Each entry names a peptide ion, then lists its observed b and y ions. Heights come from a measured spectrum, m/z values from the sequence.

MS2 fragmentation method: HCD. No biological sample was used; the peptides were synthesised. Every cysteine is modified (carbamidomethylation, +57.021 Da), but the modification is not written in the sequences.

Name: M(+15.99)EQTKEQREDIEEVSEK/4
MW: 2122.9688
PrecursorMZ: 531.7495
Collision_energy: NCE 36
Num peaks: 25
147.113 47 y1
182.097 1 y3++
231.632 4 y4++
276.155 20 y2
277.085 6 b2
363.187 100 y3
405.144 6 b3
431.191 7 b10+++
462.256 51 y4
524.248 1 b8++
540.269 3 y13+++
573.951 3 y14+++
591.298 46 y5
617.302 3 y10++
646.283 36 b10++
681.331 11 y11++
702.825 7 b11++
720.341 21 y6
745.852 16 y12++
763.329 6 b6
767.346 8 b12++
809.900 5 y13++
831.867 6 b13++
833.425 8 y7
860.423 4 y14++

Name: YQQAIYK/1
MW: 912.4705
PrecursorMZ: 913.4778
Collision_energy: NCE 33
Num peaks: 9
147.113 11 y1
292.129 72 b2
310.176 29 y2
420.188 70 b3
423.260 23 y3
491.225 100 b4
494.297 26 y4
604.309 18 b5
622.356 17 y5

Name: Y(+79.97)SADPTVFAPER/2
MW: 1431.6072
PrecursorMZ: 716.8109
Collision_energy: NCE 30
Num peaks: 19
175.119 5 y1
331.069 16 b2
401.214 34 y3
402.106 6 b3
458.748 22 y8++
472.251 29 y4
516.261 3 y9++
517.133 18 b4
614.186 1 b5
619.320 60 y5
715.233 3 b6
718.388 15 y6
814.302 9 b7
819.436 9 y7
916.489 100 y8
961.370 4 b8
1031.516 19 y9
1102.553 7 y10
1189.585 2 y11

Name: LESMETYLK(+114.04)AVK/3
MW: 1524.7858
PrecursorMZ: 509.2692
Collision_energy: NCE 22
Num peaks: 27
147.113 19 y1
243.134 40 b2
246.181 8 y2
280.182 2 y4++
317.218 12 y3
330.166 2 b3
336.724 12 y5++
418.255 9 y6++
461.206 1 b4
468.779 5 y7++
533.301 5 y8++
559.356 39 y4
590.249 4 b5
598.821 4 y9++
605.295 2 b9++
640.813 3 b10++
642.337 100 y10++
672.440 32 y5
690.347 2 b11++
691.297 9 b6
706.858 39 y11++
835.504 13 y6
854.360 11 b7
936.551 10 y7
967.444 3 b8
1065.594 7 y8
1280.619 1 b10

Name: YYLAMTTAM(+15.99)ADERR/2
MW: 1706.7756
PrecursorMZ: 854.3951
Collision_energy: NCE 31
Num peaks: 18
175.119 59 y1
327.134 100 b2
331.220 56 y2
440.218 65 b3
460.263 97 y3
511.255 39 b4
533.751 10 y9++
575.290 13 y4
599.271 13 y10++
634.790 17 y11++
642.296 10 b5
646.327 10 y5
691.332 33 y12++
772.863 13 y13++
793.362 12 y6
1066.495 10 y9
1133.501 8 b10
1197.535 7 y10

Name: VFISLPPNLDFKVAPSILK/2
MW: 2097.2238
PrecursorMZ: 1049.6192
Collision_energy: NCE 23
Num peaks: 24
247.144 5 b2
260.197 2 y2
360.228 4 b3
447.260 14 b4
557.366 6 y5
560.344 19 b5
628.403 4 y6
657.397 2 b6
727.471 1 y7
769.951 100 y14++
826.493 7 y15++
870.009 9 y16++
920.024 1 b17++
926.551 8 y17++
1002.635 5 y9
1096.604 1 b10
1117.662 2 y10
1230.746 1 y11
1441.841 8 y13
1470.836 2 b13
1538.894 89 y14
1541.873 5 b14
1651.978 1 y15
1739.010 4 y16

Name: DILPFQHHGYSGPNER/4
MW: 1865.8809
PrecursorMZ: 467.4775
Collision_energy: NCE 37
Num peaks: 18
175.119 60 y1
229.118 71 b2
258.132 18 y4++
304.162 20 y2
418.204 50 y3
508.731 41 y9++
509.236 37 y13+++
515.257 35 y4
572.279 34 y5
577.260 24 y10++
641.290 11 y11++
659.311 63 y6
714.824 37 y12++
763.350 13 y13++
822.374 23 y7
879.396 100 y8
1016.454 60 y9
1153.513 10 y10

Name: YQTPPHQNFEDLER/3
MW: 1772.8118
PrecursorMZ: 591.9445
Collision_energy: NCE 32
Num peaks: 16
175.119 26 y1
292.129 28 b2
304.162 6 y2
393.177 8 b3
417.246 27 y3
532.273 15 y4
594.276 37 y9++
642.802 33 y10++
661.315 19 y5
691.328 100 y11++
741.852 21 y12++
808.384 15 y6
922.427 25 y7
1050.485 23 y8
1187.544 13 y9
1284.597 30 y10

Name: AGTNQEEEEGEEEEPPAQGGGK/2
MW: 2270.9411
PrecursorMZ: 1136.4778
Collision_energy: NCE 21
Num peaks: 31
204.134 1 y2
261.156 3 y3
318.177 13 y4
446.236 7 y5
472.215 3 b5
601.258 3 b6
614.326 5 y7
711.378 100 y8
730.300 4 b7
840.421 11 y9
859.343 5 b8
964.903 2 y18++
969.464 6 y10
988.385 9 b9
1021.925 3 y19++
1045.407 3 b10
1072.448 2 y20++
1098.506 9 y11
1174.449 8 b11
1227.549 2 y12
1284.570 14 y13
1303.492 5 b12
1413.613 5 y14
1432.535 8 b13
1542.655 4 y15
1561.577 50 b14
1658.630 2 b15
1671.698 3 y16
1800.741 2 y17
1826.720 4 b17
1954.778 4 b18

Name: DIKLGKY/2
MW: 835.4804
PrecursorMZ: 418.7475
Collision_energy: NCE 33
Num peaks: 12
182.081 82 y1
229.118 30 b2
304.692 34 y5++
310.176 47 y2
328.211 8 b6++
357.213 53 b3
367.198 100 y3
470.297 37 b4
480.282 78 y4
527.319 13 b5
608.377 72 y5
655.414 7 b6